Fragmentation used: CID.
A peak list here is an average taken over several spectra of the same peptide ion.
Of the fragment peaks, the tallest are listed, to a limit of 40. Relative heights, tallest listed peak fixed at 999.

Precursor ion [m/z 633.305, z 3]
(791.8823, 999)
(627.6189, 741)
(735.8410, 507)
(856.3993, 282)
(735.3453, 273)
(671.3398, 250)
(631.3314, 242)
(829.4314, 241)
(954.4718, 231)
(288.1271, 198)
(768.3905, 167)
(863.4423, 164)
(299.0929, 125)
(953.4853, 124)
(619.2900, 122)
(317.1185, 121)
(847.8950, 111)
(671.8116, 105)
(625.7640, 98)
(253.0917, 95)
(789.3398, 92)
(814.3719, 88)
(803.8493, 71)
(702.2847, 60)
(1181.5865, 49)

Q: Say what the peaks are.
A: [(631.33, "y5"), (768.39, "y6 +H"), (1181.59, "y9 +WVQ"), (735.35, "y12++ +GAC(cam)"), (791.88, "y13++ +L"), (856.40, "y14++ +E"), (847.90, "y14-NH3++"), (625.76, "b10-NH3++"), (803.85, "b13-NH3++"), (288.13, "a2"), (627.62, "precursor-NH3+++")]

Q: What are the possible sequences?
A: WELGAC(cam)WVQHLQDQK, 99%